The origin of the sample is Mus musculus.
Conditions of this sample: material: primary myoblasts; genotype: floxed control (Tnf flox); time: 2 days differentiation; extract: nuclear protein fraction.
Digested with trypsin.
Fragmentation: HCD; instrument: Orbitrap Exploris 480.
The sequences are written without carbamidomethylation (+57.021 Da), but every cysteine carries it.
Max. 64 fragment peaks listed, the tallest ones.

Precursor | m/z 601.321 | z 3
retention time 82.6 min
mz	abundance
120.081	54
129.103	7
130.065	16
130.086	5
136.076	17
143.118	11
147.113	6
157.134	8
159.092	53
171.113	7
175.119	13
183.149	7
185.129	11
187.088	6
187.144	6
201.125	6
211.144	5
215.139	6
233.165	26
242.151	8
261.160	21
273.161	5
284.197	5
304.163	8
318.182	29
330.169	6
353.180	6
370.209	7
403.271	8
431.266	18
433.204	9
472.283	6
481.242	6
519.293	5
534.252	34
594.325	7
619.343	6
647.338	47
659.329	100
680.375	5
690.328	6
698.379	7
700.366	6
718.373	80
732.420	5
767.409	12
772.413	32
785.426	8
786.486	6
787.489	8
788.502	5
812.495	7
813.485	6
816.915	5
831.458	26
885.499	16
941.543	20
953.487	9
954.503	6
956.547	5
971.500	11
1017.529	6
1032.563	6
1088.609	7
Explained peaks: 159.092 -> W immonium; 175.119 -> y1; 242.151 -> b2; 304.163 -> y2; 353.180 -> b3-NH3; 370.209 -> b3; 433.204 -> y3; 481.242 -> b4-NH3; 534.252 -> y4; 594.325 -> b5-NH3; 647.338 -> y5; 680.375 -> b6-H2O; 698.379 -> b6; 700.366 -> y6-H2O; 718.373 -> y6; 767.409 -> b7-H2O; 831.458 -> y7; 953.487 -> b8-H2O; 971.500 -> b8; 1017.529 -> y8
Proposed sequence: QLQQLSSWLALTEER (prob. 99%)
Elemental formula: C79H128N22O26; Monoisotopic mass: 1800.9370 Da; Share of listed intensity explained: 39%; Protein match: Utrophin (Utrn, E9Q6R7); Taxon: Mus musculus; Residues the ladder does not order: Q1-L2, Q4-S6